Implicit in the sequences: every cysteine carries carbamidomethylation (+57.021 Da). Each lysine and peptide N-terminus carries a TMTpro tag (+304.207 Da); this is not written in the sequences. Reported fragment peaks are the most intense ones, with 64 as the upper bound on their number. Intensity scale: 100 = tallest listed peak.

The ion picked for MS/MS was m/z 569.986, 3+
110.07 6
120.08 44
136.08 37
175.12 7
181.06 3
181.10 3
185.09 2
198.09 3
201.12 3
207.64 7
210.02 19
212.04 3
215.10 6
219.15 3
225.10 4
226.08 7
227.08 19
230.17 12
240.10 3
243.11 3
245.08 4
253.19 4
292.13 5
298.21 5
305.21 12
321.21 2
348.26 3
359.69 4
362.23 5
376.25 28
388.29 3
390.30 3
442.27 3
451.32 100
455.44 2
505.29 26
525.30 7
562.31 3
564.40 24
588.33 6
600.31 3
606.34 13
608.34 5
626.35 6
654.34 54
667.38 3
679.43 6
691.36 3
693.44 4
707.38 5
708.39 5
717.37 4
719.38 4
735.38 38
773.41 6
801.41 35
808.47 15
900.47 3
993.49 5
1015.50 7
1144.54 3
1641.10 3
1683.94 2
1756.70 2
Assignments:
y1 +K	451.32
y2 +I	564.40
y3 +E	693.44
y4 +D	808.47
b1 +G	362.23
b2 +Y	525.30
b3 +E	654.34
b4 +F	801.41
b5 +V	900.47
b6 +D	1015.50
b7 +E	1144.54
a3	626.35
a4	773.41
internal VD	215.10
internal DE	245.08
Imm-F	120.08
Imm-Y	136.08
cleaved tag	305.21
ID: GYEFVDEIK
Match confidence: secure, 99%
PTMs: only the fixed ones | Elemental formula: C67[13C]14H124N12[15N]4O23 | Bond coverage: 8 of 8 | Neutral mass: 1706.936 Da | Order taken from the database: none

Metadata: Enzymatic digestion was performed using trypsin. Acquired on Orbitrap Exploris 480. Fragments with a clear isotope pattern were recalculated as singly charged ions.